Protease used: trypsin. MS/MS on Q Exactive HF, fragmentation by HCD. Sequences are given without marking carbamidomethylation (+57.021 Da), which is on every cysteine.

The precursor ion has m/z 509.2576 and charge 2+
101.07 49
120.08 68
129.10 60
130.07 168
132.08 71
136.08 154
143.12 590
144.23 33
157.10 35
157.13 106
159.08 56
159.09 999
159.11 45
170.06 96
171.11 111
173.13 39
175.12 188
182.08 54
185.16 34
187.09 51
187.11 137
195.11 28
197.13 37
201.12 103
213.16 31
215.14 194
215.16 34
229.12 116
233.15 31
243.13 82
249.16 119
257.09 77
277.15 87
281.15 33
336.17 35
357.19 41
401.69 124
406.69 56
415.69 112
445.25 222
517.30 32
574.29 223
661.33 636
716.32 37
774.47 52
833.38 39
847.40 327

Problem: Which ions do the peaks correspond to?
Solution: 159.09 imm W | 661.33 y6 | 143.12 a2 | 847.40 y7 | 574.29 y5 | 445.25 y4 | 175.12 y1 | 415.69 y7-NH3++ | 171.11 b2 | 357.19 b3

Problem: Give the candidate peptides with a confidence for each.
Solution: GIWSEGNVR (confident, 98%)

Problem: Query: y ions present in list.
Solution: y1, y4, y5, y6 and y7.

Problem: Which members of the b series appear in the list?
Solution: b2 and b3.